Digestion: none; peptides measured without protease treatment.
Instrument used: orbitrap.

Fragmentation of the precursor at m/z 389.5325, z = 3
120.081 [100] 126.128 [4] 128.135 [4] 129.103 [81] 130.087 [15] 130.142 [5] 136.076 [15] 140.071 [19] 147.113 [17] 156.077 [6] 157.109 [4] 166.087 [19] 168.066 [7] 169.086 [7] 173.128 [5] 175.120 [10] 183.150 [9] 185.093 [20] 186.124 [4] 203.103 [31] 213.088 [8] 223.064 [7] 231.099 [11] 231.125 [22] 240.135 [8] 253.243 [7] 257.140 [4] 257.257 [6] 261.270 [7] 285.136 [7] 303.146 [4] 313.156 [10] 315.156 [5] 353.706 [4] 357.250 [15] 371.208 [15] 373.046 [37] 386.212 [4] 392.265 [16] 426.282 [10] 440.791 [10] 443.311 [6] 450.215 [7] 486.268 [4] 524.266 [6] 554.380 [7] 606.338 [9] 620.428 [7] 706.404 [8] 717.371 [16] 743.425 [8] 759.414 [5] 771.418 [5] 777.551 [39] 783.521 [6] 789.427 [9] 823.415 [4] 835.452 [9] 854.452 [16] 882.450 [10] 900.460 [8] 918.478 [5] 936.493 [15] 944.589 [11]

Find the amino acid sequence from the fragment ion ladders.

Neutral mass 1165.576 Da (precursor m/z 389.5325, 3+).

We read the y series from the C-terminus, starting from water plus a proton (19.018):
y1 166.087: +147.069 = F
y2 313.156: +147.069 = F
y3 450.215: +137.059 = H
y5 706.404: +256.189 = possibly K + K
y6 835.452: +129.048 = E
y7 936.493: +101.041 = T
From the final y ion to the whole peptide (MH+): 230.09 = a gap that may be E + T, or M + V (this step gives no order)

From a start of one proton (1.007), the b ions read from the N-terminal end:
b2 231.099: +230.092 = a gap that may be E + T, or M + V (this step gives no order)
b? 717.371: +486.272 = a gap, not read here
Going from the last b ion to the whole peptide (MH+ minus water): 431.20 = a gap, not read here

Together the steps give [230.092 Da]TE[256.189 Da]HFF, with each open stretch written as its mass.

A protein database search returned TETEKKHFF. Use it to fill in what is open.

230.092 = TE (calculated 230.090)
256.189 = KK (calculated 256.190)
The peptide's calculated mass is 1165.577 Da.

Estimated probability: 99%
Fragment annotation:
  120.081 imm. F
  166.087 y(1)
  203.103 a(2)
  213.088 b(2)-H2O
  231.099 b(2)
  313.156 y(2)
  353.706 y(5)++
  450.215 y(3)
  524.266 y(8)-H2O++
  706.404 y(5)
  717.371 b(6)
  835.452 y(6)
  854.452 b(7)
  918.478 y(7)-H2O
  936.493 y(7)